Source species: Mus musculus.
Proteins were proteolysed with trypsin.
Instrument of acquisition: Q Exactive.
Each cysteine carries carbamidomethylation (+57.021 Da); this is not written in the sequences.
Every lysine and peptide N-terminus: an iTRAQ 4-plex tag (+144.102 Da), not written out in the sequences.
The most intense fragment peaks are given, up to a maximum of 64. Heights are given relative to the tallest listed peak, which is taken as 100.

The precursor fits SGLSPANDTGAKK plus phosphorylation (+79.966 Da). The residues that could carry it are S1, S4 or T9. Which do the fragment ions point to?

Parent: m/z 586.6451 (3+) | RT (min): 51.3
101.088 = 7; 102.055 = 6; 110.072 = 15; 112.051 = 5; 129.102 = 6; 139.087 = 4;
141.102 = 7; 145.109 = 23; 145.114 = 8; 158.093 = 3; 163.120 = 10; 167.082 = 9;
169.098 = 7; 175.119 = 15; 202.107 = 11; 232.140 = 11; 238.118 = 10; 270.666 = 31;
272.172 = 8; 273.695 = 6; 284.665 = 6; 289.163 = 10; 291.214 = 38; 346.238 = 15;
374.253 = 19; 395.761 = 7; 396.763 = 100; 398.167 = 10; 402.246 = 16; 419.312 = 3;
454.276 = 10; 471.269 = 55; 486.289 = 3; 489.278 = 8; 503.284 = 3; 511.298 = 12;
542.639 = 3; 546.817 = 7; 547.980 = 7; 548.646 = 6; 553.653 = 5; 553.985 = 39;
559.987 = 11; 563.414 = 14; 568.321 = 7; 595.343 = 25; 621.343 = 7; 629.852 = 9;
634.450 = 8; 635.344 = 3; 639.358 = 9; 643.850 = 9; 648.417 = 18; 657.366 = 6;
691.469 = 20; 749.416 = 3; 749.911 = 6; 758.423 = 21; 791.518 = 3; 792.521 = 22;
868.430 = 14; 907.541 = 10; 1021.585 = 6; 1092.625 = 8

Putting the modification on S4 matches b1 at 232.140, b2 at 289.163 and b3 at 402.246; putting it on S1 does not. Checked against y5^2 at 396.763, y9^2 at 595.343 and y5 at 792.521: S4 fits, no fit for T9. SGLS(ph)PANDTGAKK, with S4 as the site.

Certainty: secure, 99%
Ion assignments: internal PA-CO at 141.102, tag ion at 145.109, internal PA at 169.098, b1 at 232.140, y2-NH3^2 at 273.695, b2 at 289.163, y1 at 291.214, y4^2 at 346.238, a3 at 374.253, y5^2 at 396.763, internal PAND at 398.167, b3 at 402.246, y6^2 at 454.276, b4-H3PO4 at 471.269, y7^2 at 511.298, y8^2 at 546.817, prec-H3PO4^3 at 553.985, y2 at 563.414, b5-H3PO4 at 568.321, y9^2 at 595.343, y10-H3PO4^2 at 629.852, y3 at 634.450, b6-H3PO4 at 639.358, y4 at 691.469, y5 at 792.521, b8-H3PO4 at 868.430, y6 at 907.541, y7 at 1021.585, y8 at 1092.625